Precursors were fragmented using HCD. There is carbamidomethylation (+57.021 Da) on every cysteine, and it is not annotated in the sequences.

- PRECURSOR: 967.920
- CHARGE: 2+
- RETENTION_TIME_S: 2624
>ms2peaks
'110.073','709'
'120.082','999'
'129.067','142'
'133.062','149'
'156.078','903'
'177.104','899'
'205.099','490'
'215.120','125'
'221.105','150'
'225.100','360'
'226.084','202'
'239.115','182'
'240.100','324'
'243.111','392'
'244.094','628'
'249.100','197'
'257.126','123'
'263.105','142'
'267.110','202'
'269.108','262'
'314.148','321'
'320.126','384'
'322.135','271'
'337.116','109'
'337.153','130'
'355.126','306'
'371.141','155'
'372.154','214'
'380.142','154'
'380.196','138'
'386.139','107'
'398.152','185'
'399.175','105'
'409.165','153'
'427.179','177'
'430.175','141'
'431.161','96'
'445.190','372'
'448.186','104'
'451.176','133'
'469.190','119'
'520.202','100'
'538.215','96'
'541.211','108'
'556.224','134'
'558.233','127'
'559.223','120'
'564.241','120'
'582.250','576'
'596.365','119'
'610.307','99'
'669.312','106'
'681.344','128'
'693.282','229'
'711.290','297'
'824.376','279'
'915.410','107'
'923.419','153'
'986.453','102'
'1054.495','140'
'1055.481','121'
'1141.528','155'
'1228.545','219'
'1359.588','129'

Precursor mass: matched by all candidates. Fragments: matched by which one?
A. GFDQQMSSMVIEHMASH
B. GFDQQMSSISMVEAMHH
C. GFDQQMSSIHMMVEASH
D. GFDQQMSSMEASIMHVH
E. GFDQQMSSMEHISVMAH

The answer is A, GFDQQMSSMVIEHMASH. Matched b and y ions stand at 14 for A, 8 for B, 10 for C, 8 for D and 8 for E.

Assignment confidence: confident
Explained peaks: 156.078 = y1, 243.111 = y2, 314.148 = y3, 445.190 = y4, 582.250 = y5, 711.290 = y6, 824.376 = y7, 1054.495 = y9, 1141.528 = y10, 1228.545 = y11, 1359.588 = y12, 205.099 = b2, 320.126 = b3, 448.186 = b4, 225.100 = y2-H2O, 427.179 = y4-H2O, 564.241 = y5-H2O, 693.282 = y6-H2O, 430.175 = b4-H2O, 431.161 = b4-NH3, 558.233 = b5-H2O, 559.223 = b5-NH3, 177.104 = a2, 239.115 = internal-EH-CO, 244.094 = internal-DQ, 249.100 = internal-EH-H2O, 257.126 = internal-QQ, 263.105 = internal-FD, 267.110 = internal-EH, 269.108 = internal-HM, 372.154 = internal-DQQ, 380.142 = internal-EHM-H2O, 380.196 = internal-IEH, 398.152 = internal-EHM, 469.190 = internal-EHMA, 110.073 = immonium H, 120.082 = immonium F